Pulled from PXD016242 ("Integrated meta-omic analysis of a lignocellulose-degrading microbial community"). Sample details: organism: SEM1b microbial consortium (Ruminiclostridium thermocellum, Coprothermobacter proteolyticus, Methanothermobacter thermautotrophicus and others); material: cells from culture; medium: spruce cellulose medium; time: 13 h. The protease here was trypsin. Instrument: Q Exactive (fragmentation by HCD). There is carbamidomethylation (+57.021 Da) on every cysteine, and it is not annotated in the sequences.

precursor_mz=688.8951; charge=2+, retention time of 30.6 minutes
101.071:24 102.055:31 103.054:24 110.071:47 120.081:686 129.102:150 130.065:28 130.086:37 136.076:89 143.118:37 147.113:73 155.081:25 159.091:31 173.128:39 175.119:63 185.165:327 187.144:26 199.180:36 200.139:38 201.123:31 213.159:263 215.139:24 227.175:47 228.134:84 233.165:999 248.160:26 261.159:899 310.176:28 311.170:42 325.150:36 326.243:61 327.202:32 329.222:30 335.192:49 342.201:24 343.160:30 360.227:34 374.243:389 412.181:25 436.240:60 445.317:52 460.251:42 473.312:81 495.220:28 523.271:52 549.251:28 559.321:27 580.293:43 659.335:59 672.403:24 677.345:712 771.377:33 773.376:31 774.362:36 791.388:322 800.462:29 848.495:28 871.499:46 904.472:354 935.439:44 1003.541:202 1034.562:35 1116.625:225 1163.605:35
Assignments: 120.081 is imm F | 129.102 is y1-H2O | 130.086 is y1-NH3 | 147.113 is y1 | 155.081 is PG internal | 185.165 is LV-CO internal | 199.180 is IL-CO internal | 200.139 is IN-CO internal | 213.159 is LV internal | 227.175 is IL internal | 228.134 is IN internal | 233.165 is a2 | 248.160 is y2 | 261.159 is b2 | 326.243 is ILV internal | 327.202 is VIN internal | 335.192 is y3 | 343.160 is PGST internal | 374.243 is b3 | 436.240 is y4 | 445.317 is a4 | 473.312 is b4 | 523.271 is y5 | 580.293 is y6 | 659.335 is y7-H2O | 677.345 is y7 | 773.376 is y8-H2O | 774.362 is y8-NH3 | 791.388 is y8 | 904.472 is y9 | 1003.541 is y10 | 1116.625 is y11
Peptide: FILVINPGSTSTK
Conf.: 0.99
PTMs: none | Mass error: +3.3 ppm | Explained intensity: 85% | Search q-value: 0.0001 | Species: Coprothermobacter proteolyticus | Order taken from the database: F1-I2